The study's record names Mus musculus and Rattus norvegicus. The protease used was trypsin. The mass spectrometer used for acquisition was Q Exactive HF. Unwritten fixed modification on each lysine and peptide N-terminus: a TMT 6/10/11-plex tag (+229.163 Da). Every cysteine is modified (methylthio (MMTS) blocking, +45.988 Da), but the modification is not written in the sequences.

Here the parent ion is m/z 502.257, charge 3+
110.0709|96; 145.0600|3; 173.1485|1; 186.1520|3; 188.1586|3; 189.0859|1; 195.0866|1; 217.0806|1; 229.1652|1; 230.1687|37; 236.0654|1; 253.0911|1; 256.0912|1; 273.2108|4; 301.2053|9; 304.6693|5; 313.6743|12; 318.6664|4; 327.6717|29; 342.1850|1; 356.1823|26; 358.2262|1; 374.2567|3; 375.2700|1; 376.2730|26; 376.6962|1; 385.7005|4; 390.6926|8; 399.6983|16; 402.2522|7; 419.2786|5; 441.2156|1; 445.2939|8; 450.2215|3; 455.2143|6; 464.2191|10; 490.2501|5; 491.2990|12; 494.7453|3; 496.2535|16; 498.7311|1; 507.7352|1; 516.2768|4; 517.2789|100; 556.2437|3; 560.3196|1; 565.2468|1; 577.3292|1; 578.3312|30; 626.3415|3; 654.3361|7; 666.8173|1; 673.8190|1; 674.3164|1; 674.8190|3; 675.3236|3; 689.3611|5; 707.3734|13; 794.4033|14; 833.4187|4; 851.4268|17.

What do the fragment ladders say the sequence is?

With m/z 502.257 and charge 3+, the precursor has a neutral mass of 1503.749 Da.

y ions: C-terminus first, starting mass water plus a proton (19.018):
y1 376.2730: +357.2552 = K(+229.16)
y2 491.2990: +115.0260 = D
y3 578.3312: +87.0322 = S
y4 707.3734: +129.0422 = E
y5 794.4033: +87.0299 = S
y6 851.4268: +57.0235 = G
Delta (MH+ - last y): 653.33 = an unresolved gap

Series: b; read from: N-terminus; start: a proton (1.007):
b1 301.2053: +300.1980 = A with the terminal +229.16
b2 402.2522: +101.0469 = T
b3 517.2789: +115.0267 = D
b4 654.3361: +137.0572 = H

Answer: the peptide is ATDHGSESDK, with calculated mass 1503.757 Da.

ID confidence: 0.99
Ions assigned:
- imm. H, 110.0709
- internal GS, 145.0600
- internal TD-CO, 189.0859
- internal HG, 195.0866
- internal TD, 217.0806
- tag ion, 230.1687
- internal DH, 253.0911
- a1, 273.2108
- b1, 301.2053
- b4-H2O++, 318.6664
- b4++, 327.6717
- b5++, 356.1823
- a2, 374.2567
- y1, 376.2730
- b6-H2O++, 390.6926
- b6++, 399.6983
- b2, 402.2522
- b7-H2O++, 455.2143
- b7++, 464.2191
- y2, 491.2990
- y7++, 494.7453
- precursor-H2O+++, 496.2535
- b8-H2O++, 498.7311
- b8++, 507.7352
- b3, 517.2789
- b9-H2O++, 556.2437
- y3-H2O, 560.3196
- b9++, 565.2468
- y3, 578.3312
- a4, 626.3415
- b4, 654.3361
- y4-H2O, 689.3611
- y4, 707.3734
- y5, 794.4033
- y6-H2O, 833.4187
- y6, 851.4268